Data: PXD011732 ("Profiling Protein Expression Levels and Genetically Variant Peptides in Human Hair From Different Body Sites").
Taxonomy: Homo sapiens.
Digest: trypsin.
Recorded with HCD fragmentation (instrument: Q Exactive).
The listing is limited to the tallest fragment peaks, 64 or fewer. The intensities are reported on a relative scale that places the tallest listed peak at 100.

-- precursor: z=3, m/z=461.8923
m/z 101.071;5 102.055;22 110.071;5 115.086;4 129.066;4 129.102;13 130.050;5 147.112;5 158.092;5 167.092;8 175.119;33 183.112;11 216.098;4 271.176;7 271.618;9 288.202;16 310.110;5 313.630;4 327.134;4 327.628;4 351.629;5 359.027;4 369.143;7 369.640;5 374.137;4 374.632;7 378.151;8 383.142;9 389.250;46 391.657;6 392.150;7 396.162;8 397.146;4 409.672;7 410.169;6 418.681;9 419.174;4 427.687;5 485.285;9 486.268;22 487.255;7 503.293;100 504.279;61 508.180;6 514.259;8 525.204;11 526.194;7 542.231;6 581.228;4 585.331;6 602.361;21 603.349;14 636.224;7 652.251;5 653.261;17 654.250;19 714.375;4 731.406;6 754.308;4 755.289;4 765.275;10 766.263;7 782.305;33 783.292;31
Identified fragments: 175.119 -> y1; 288.202 -> y2; 389.250 -> y3; 503.293 -> y4; 602.361 -> y5; 731.406 -> y6; 396.162 -> b3; 525.204 -> b4; 653.261 -> b5; 327.134 -> b5++; 782.305 -> b6; 391.657 -> b6++; 158.092 -> y1-NH3; 271.176 -> y2-NH3; 485.285 -> y4-H2O; 486.268 -> y4-NH3; 585.331 -> y5-NH3; 714.375 -> y6-NH3; 378.151 -> b3-H2O; 508.180 -> b4-NH3; 765.275 -> b6-NH3; 383.142 -> b6-NH3++; 754.308 -> a6; 216.098 -> NT internal; 101.071 -> imm(Q); 102.055 -> imm(E); 110.071 -> imm(H)
Proposed peptide: [Carbamidomethyl]-SNHEQEVNTLR [uncertain, 55%]; or SNH[Carbamidomethyl]EQEVNTLR [outside chance, 20%]
The fragments leave the site open.